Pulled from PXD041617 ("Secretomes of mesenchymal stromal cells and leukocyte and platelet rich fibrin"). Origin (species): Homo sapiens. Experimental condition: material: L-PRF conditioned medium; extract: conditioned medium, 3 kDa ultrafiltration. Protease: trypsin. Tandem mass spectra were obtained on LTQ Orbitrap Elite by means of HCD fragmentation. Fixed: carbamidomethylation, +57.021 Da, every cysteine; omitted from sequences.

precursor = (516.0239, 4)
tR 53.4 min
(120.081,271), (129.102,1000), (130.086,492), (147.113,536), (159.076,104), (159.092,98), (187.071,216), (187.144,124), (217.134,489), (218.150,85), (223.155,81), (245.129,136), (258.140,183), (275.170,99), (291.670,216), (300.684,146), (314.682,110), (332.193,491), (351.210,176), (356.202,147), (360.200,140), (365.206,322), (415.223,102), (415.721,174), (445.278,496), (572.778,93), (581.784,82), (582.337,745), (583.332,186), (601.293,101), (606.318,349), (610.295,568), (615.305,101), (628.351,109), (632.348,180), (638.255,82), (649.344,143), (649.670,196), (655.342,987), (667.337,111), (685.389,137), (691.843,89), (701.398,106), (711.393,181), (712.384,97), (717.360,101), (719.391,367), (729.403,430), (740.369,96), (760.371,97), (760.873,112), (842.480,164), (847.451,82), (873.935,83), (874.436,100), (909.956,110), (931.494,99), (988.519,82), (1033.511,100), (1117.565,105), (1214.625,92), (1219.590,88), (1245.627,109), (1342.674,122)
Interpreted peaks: imm(F) at 120.081, y_1-H2O at 129.102, y_1-NH3 at 130.086, y_1 at 147.113, b_2 at 159.076, b_7-H2O^2 at 356.202, b_7^2 at 365.206, y_10-H2O^2 at 572.778, y_10^2 at 581.784, y_11-H2O^2 at 601.293, y_11^2 at 610.295, b_7-H2O at 711.393, b_7-NH3 at 712.384, b_7 at 729.403, b_8 at 842.480, y_9 at 1033.511, y_11 at 1219.590
Match: GTRFGPLIGEIYTN[-17.0265]DTVPK (0.30) or another sequence or form (0.70)
Measured neutral mass: 2060.066 Da